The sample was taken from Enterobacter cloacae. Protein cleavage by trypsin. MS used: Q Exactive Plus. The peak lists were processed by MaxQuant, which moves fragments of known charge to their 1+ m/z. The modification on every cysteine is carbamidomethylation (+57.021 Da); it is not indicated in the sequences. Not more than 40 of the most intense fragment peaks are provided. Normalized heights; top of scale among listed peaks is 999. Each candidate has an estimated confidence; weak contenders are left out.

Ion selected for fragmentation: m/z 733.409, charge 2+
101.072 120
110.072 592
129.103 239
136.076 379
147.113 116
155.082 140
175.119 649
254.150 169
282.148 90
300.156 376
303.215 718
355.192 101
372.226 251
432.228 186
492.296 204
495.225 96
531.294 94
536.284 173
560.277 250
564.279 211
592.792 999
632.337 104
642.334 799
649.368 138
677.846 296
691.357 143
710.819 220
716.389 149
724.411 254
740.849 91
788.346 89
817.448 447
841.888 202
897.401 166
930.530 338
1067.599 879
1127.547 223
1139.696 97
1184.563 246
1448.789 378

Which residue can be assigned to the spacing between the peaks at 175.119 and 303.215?
The spacing comes out at 128.096. That corresponds to lysine (K), residue mass 128.095.

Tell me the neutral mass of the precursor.
1464.803 Da, where the mass equals 2 times (m/z − 1.00728).

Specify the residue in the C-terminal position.
Arginine, i.e. R.

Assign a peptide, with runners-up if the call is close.
EGLVHISQIADKR
Estimated confidence: 0.99

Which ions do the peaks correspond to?
1067.60 → y_9
303.22 → y_2
175.12 → y_1
110.07 → imm H
817.45 → y_7
300.16 → b_3
930.53 → y_8
724.41 → precursor-H2O 2+
536.28 → b_5
649.37 → b_6
101.07 → imm Q
282.15 → b_3-H2O

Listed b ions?
b3, b5 and b6.